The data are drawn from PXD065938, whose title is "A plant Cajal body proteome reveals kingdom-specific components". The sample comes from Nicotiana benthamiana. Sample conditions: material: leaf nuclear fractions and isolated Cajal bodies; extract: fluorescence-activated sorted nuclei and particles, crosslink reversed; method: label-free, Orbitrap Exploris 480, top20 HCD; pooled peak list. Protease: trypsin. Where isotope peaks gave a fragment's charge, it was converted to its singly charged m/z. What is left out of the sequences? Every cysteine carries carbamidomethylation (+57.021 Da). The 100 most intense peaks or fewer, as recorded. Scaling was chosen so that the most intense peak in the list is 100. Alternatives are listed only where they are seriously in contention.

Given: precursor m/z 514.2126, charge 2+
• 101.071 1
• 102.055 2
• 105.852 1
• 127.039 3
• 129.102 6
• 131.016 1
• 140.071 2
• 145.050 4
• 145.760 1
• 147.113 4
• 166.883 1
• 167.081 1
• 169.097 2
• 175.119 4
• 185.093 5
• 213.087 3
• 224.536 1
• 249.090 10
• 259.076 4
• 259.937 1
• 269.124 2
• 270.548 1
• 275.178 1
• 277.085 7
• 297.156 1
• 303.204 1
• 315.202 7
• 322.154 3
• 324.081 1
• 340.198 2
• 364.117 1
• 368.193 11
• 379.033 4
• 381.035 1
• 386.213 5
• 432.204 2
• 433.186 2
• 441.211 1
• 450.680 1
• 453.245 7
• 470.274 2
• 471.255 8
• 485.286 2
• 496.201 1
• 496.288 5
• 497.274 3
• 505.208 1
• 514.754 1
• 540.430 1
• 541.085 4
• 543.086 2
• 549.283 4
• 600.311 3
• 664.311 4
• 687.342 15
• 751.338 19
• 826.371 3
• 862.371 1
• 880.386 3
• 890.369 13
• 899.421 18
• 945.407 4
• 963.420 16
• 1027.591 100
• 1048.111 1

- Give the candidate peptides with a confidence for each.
  M(+15.99)ESDVQM(+15.99)R (99%)

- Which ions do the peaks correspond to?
  m/z 101.071: imm. Q
m/z 102.055: imm. E
m/z 175.119: y1+
m/z 213.087: b2-CH4SO+
m/z 249.090: a2+
m/z 259.076: b2-H2O+
m/z 277.085: b2+
m/z 322.154: y2+
m/z 364.117: b3+
m/z 386.213: y3-CH4SO+
m/z 432.204: y3-H2O+
m/z 433.186: y3-NH3+
m/z 485.286: y4-CH4SO+
m/z 505.208: prec-H2O++
m/z 549.283: y4+
m/z 600.311: y5-CH4SO+
m/z 664.311: y5+
m/z 687.342: y6-CH4SO+
m/z 751.338: y6+
m/z 862.371: y7-H2O+
m/z 880.386: y7+

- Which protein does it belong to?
  Protein FLX-like 1 (LOC104226908, A0A1U7WJ63, Nicotiana sylvestris), residues 115 to 122 (shared; other genes: 2).

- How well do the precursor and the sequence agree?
  The computed m/z is 514.2128; the error is therefore -0.4 ppm.

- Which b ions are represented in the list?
  b2 and b3.

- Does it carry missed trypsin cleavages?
  No, none.